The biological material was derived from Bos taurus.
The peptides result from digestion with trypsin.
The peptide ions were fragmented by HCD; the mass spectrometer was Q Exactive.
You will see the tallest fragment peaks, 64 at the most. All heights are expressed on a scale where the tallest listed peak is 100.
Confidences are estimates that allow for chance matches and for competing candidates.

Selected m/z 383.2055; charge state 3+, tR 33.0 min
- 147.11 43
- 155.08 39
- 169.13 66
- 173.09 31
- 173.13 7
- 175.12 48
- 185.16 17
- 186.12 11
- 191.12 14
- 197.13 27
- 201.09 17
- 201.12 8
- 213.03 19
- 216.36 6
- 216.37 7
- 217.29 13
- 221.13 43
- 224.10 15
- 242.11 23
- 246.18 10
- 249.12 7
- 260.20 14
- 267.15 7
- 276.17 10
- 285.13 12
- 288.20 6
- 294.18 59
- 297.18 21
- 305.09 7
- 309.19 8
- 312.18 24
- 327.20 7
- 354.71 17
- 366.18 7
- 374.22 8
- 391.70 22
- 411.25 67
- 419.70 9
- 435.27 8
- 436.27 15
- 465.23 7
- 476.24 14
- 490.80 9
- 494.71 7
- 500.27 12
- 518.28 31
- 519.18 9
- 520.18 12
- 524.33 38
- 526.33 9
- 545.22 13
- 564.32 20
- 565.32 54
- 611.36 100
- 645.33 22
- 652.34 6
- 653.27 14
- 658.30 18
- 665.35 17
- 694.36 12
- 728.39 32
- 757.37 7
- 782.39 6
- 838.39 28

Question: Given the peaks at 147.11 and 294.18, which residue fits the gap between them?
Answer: The match is phenylalanine (F): gap 147.07, residue mass 147.07.

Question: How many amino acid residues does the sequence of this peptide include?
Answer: The peptide is 10 residues long.

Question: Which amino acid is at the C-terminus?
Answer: The residue is lysine (K).

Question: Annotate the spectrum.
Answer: y1 +K (147.11), y2 +F (294.18), y7 (838.39), y7^2 (419.70), y8^2 +L (476.24), b2 +PV (197.13), y2-H2O (276.17), a2 (169.13)

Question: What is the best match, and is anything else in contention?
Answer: PVLGKDEDFK
Confidence: firm

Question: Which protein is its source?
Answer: Bifunctional glutamate/proline--tRNA ligase (EPRS1, A0AAA9TMZ2), residues 640 to 649.

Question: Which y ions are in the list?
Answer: y1, y2, y7 and y8.

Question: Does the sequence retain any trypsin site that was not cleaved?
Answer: Number missed: 1, directly after K5.